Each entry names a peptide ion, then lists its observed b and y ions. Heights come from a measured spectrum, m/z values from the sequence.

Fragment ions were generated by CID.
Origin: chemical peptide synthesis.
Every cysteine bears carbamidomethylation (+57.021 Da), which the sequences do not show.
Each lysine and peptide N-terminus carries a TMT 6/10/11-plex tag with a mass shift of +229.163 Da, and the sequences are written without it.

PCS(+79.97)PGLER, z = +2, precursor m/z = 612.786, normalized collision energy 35
175.119   2 "y1",
304.162   3 "y2",
417.246   3 "y3",
474.267   2 "y4",
487.254   3 "b2",
571.320   100 "y5",
654.252   1 "b3",
738.318   1 "y6",
808.326   2 "b5",
921.410   3 "b6",
1050.453   5 "b7"

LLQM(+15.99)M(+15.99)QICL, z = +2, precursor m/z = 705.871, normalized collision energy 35
292.133   48 "y2",
343.254   5 "b1",
405.217   7 "y3",
456.338   9 "b2",
533.275   4 "y4",
584.397   18 "b3",
680.311   4 "y5",
731.432   5 "b4",
827.346   4 "y6",
878.468   4 "b5",
955.405   6 "y7",
1006.526   16 "b6",
1068.489   5 "y8",
1119.610   100 "b7"

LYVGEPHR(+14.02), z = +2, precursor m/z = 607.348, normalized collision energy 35
189.135   11 "y1",
343.254   20 "b1",
423.246   61 "y3",
506.318   26 "b2",
513.284   11 "b7++",
552.289   2 "y4",
662.407   8 "b4",
708.379   14 "y6",
791.450   100 "b5",
871.442   32 "y7",
888.503   5 "b6",
1025.562   26 "b7"

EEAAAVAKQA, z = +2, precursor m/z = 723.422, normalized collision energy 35
359.213   18 "b1",
408.761   1 "y6++",
444.279   12 "y7++",
488.255   36 "b2",
544.319   2 "y9++",
559.292   41 "b3",
575.371   27 "y3",
614.869   89 "b8++",
630.330   33 "b4",
646.409   52 "y4",
678.898   100 "b9++",
701.367   48 "b5",
745.477   26 "y5",
800.435   39 "b6",
816.514   26 "y6",
871.472   20 "b7",
887.551   25 "y7",
958.588   32 "y8",
1087.631   21 "y9"

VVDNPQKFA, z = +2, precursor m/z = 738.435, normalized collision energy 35
329.239   14 "b1",
428.307   9 "b2",
543.334   100 "b3",
594.381   8 "y3",
620.377   48 "b7++",
657.377   22 "b4",
693.911   40 "b8++",
722.440   4 "y4",
754.430   1 "b5",
819.493   31 "y5",
882.488   4 "b6",
933.536   83 "y6",
1048.562   13 "y7",
1147.631   20 "y8"

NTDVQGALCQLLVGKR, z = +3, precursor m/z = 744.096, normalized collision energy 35
295.203   2 "y3++",
344.213   12 "b1",
401.279   5 "y5++",
445.261   6 "b2",
521.850   5 "y7++",
532.377   4 "y2",
560.288   87 "b3",
589.398   23 "y3",
601.866   13 "y8++",
659.356   28 "b4",
688.467   20 "y4",
693.926   12 "y10++",
722.437   35 "y11++",
786.466   24 "y12++",
787.415   21 "b5",
801.551   20 "y5",
836.000   100 "y13++",
844.436   14 "b6",
893.514   25 "y14++",
914.635   14 "y6",
915.473   43 "b7",
944.038   38 "y15++",
1028.557   93 "b8",
1042.693   9 "y7",
1188.588   5 "b9",
1202.724   12 "y8",
1315.808   5 "y9",
1316.647   6 "b10",
1386.845   1 "y10",
1429.731   3 "b11",
1443.867   6 "y11",
1542.815   2 "b12",
1571.925   2 "y12",
1641.883   3 "b13"

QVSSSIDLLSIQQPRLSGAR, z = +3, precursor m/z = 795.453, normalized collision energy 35
303.178   1 "y3",
330.201   4 "y6++",
358.229   11 "b1",
378.727   2 "y7++",
390.210   2 "y4",
442.757   2 "y8++",
457.297   11 "b2",
503.294   5 "y5",
506.786   2 "y9++",
544.329   8 "b3",
563.328   3 "y10++",
606.844   7 "y11++",
631.361   6 "b4",
659.395   4 "y6",
718.393   9 "b5",
719.928   100 "y13++",
756.448   10 "y7",
777.442   30 "y14++",
831.477   7 "b6",
833.984   7 "y15++",
877.500   6 "y16++",
884.506   5 "y8",
921.016   11 "y17++",
941.533   6 "b15++",
946.504   47 "b7",
964.532   31 "y18++",
998.075   4 "b16++",
1012.565   2 "y9",
1014.066   37 "y19++",
1041.591   4 "b17++",
1059.588   9 "b8",
1070.102   10 "b18++",
1105.621   25 "b19++",
1172.672   5 "b9",
1212.681   2 "y11",
1259.704   2 "b10",
1438.849   2 "y13",
1500.847   1 "b12",
1628.906   1 "b13"

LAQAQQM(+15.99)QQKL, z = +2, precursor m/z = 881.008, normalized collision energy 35
343.254   24 "b1",
414.291   26 "b2",
446.760   1 "y5++",
489.360   21 "y2",
510.789   1 "y6++",
542.350   45 "b3",
610.337   2 "y8++",
613.387   30 "b4",
617.418   16 "y3",
674.366   3 "y9++",
709.885   3 "y10++",
741.446   31 "b5",
745.477   19 "y4",
815.461   100 "b10++",
869.504   18 "b6",
892.512   7 "y5",
1016.540   9 "b7",
1020.571   17 "y6",
1144.598   6 "b8",
1148.630   17 "y7",
1219.667   23 "y8",
1272.657   13 "b9",
1347.725   11 "y9",
1418.762   19 "y10"

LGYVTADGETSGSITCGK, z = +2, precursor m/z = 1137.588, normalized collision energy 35
343.254   4 "b1",
376.276   2 "y1",
400.276   6 "b2",
433.297   6 "y2",
563.339   22 "b3",
593.328   10 "y3",
634.821   6 "y10++",
662.407   20 "b4",
663.332   5 "y11++",
694.376   17 "y4",
720.846   1 "y12++",
763.455   14 "b5",
806.888   3 "y14++",
807.460   7 "y5",
834.492   10 "b6",
894.492   5 "y6",
949.519   100 "b7",
951.513   15 "y7",
1006.541   5 "b8",
1038.545   12 "y8",
1139.593   2 "y9",
1236.631   6 "b10",
1268.635   4 "y10",
1323.663   4 "b11",
1325.657   92 "y11",
1380.684   3 "b12",
1440.684   16 "y12",
1467.716   5 "b13",
1511.721   11 "y13",
1580.801   3 "b14",
1612.769   20 "y14",
1681.848   4 "b15",
1711.837   8 "y15",
1841.879   1 "b16",
1874.900   1 "y16",
1898.900   1 "b17",
1931.922   7 "y17"

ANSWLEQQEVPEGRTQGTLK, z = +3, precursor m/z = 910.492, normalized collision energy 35
301.207   9 "b1",
376.276   44 "y1",
415.250   12 "b2",
489.360   12 "y2",
502.282   15 "b3",
516.822   3 "y7++",
545.333   62 "y8++",
590.407   9 "y3",
609.854   6 "y9++",
647.429   26 "y4",
688.362   41 "b4",
772.436   26 "y12++",
775.488   12 "y5",
801.446   50 "b5",
836.465   32 "y13++",
876.535   26 "y6",
900.494   18 "y14++",
927.471   18 "b14++",
930.488   56 "b6",
965.016   35 "y15++",
977.995   12 "b15++",
1021.558   41 "y16++",
1042.024   6 "b16++",
1058.547   29 "b7",
1070.535   9 "b17++",
1089.658   9 "y8",
1114.597   35 "y17++",
1121.058   6 "b18++",
1158.113   53 "y18++",
1177.601   24 "b19++",
1186.605   32 "b8",
1215.135   41 "y19++",
1315.753   100 "y10",
1414.822   62 "y11",
1640.812   18 "b12"

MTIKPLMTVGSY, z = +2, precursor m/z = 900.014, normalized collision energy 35
361.211   6 "b1",
425.203   2 "y4",
462.258   8 "b2",
526.251   2 "y5",
571.872   16 "b6++",
575.342   7 "b3",
612.847   1 "y9++",
637.392   52 "b7++",
657.291   2 "y6",
669.389   2 "y10++",
687.916   100 "b8++",
737.451   78 "b9++",
765.961   87 "b10++",
770.375   10 "y7",
809.477   76 "b11++",
867.428   24 "y8",
932.600   35 "b4",
1142.737   8 "b6",
1224.686   12 "y9",
1273.778   9 "b7",
1337.770   3 "y10",
1374.825   4 "b8",
1438.818   7 "y11"

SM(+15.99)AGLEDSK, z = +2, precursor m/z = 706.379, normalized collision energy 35
317.202   5 "b1",
376.276   6 "y1",
463.308   100 "y2",
464.238   15 "b2",
535.275   4 "b3",
578.335   14 "y3",
592.296   3 "b4",
820.461   4 "y5",
834.423   8 "b6",
877.483   11 "y6",
948.520   10 "y7",
949.450   65 "b7",
1036.482   2 "b8",
1095.555   3 "y8"